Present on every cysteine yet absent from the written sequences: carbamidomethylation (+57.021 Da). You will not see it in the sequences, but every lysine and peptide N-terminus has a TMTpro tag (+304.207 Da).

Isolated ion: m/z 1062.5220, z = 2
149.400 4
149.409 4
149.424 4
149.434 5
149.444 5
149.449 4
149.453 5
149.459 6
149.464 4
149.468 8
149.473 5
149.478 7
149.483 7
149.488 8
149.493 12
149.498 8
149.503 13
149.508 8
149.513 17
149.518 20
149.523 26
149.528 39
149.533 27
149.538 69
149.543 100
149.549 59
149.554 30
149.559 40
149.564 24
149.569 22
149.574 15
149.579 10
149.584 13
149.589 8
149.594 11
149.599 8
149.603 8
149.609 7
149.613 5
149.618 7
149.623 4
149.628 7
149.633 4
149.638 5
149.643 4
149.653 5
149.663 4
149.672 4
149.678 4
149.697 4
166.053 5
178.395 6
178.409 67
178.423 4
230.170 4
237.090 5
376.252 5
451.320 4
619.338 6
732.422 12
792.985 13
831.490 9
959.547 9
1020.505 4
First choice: ENALVQMADGNQAQLAM(ox) 45%; alternatively something else 55%
Measured neutral mass: 2123.029 Da
Assignments: 732.422 is b4; 959.547 is b6; 831.490 is b5; 619.338 is b3; 166.053 is y1; 237.090 is y2

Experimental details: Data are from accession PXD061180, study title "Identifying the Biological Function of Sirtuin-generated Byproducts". The sample under study is from Homo sapiens. Digestion: trypsin. Instrument: Orbitrap Fusion Lumos (fragmentation by HCD).